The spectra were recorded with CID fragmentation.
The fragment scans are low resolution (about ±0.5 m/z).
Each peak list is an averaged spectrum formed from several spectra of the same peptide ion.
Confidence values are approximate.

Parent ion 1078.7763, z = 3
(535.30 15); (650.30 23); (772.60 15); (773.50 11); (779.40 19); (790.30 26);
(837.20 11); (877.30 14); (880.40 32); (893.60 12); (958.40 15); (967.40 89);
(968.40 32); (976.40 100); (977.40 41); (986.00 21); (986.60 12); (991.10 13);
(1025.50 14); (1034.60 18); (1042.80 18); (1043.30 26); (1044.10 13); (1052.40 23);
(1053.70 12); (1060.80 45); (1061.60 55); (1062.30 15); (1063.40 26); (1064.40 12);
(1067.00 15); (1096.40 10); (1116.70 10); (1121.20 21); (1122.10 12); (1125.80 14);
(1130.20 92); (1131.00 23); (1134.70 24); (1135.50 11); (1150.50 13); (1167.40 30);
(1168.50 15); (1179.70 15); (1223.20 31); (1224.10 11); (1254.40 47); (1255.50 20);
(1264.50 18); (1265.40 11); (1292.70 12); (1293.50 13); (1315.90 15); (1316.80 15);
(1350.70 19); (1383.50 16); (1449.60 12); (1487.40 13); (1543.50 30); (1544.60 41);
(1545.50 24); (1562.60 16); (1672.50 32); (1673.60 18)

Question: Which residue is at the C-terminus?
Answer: Lysine [K].

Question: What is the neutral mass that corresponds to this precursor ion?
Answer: Neutral mass = 3 × (m/z − 1.00728) = 3233.307 Da.

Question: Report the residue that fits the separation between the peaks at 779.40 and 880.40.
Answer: Between the peaks lies a gap of 101.00, matching threonine (T), for which the residue mass is 101.05.

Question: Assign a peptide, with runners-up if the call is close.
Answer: AKC(cam)DEWSVSSNGQIEC(cam)ESAESTEDC(cam)IDK
Posterior probability: 0.99

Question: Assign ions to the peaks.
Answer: 535.30 [y4], 650.30 [y5], 779.40 [y6], 880.40 [y7], 967.40 [y8], 1096.40 [y9], 1167.40 [y10], 1254.40 [y11], 1383.50 [y12], 1543.50 [y13], 1672.50 [y14], 893.60 [y15++], 986.00 [y17++], 1043.30 [y18++], 1130.20 [y20++], 1179.70 [y21++], 1223.20 [y22++], 1315.90 [y23++], 790.30 [b6], 877.30 [b7], 976.40 [b8], 1063.40 [b9], 1150.50 [b10], 1264.50 [b11], 1449.60 [b13], 1562.60 [b14], 991.10 [b17++], 1034.60 [b18++], 1134.70 [b20++], 1350.70 [b24++], 1487.40 [b26++], 1544.60 [b27++], 958.40 [b8-H2O], 1025.50 [b18-H2O++], 837.20 [y14++ or b15-H2O++], 1293.50 [b23++ or a12], 968.40 [y8 isotope], 977.40 [b8 isotope], 1064.40 [b9 isotope], 1168.50 [y10 isotope], 1255.50 [y11 isotope], 1265.40 [b11 isotope], 1673.60 [y14 isotope]